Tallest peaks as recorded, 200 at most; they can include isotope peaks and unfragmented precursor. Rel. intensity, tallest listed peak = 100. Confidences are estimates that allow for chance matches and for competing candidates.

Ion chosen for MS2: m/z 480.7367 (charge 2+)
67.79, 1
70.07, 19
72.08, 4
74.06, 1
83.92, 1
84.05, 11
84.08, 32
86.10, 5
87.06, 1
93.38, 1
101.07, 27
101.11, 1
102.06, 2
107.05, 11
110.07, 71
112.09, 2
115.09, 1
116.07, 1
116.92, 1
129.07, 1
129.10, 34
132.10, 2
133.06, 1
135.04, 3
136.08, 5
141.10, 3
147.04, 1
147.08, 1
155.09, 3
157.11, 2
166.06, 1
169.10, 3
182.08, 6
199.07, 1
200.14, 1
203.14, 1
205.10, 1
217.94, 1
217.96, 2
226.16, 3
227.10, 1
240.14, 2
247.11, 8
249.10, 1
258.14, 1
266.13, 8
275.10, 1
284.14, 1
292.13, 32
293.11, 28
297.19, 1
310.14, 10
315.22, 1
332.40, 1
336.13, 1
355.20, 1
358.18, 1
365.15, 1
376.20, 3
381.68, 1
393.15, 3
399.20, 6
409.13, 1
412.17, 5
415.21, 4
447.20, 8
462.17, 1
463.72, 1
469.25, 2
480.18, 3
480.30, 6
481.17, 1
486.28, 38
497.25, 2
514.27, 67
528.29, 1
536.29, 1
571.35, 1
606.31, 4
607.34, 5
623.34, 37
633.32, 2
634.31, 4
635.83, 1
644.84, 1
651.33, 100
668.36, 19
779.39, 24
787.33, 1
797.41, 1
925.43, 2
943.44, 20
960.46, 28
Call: RGSGGVHQY (very high)
Modified residues: none; Chemical formula: C40H61N15O13; Monoisotopic mass: 959.4573 Da; Intensity explained: 68%; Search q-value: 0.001; Protein match: Histone-lysine N-methyltransferase SETD5 (SETD5, Q9C0A6); Position in protein: 1417-1425; Taxon: Homo sapiens; Stretches of unproven order: R1-G4
Assignments:
- 651.33: b7
- 110.07: imm H
- 514.27: b6
- 486.28: a6
- 623.34: a7
- 292.13: y2-H2O
- 960.46: parent
- 293.11: y2-NH3
- 101.07: imm Q
- 779.39: b8
- 84.05: imm Q-NH3
- 310.14: y2
- 266.13: int. HQ
- 447.20: y3
- 182.08: y1
- 136.08: imm Y
- 72.08: imm V
- 415.21: b5
- 634.31: b7-NH3
- 497.25: b6-NH3
- 112.09: imm R-NH3
- 633.32: b7-H2O
- 787.33: y8-NH3
- 358.18: b4
- 284.14: b3-NH3

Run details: Sampled organism(s): Homo sapiens. Conditions of this sample: extract: MHC class I immunoprecipitated peptides. Enzyme: none (no digestion step). The peptides were measured on orbitrap.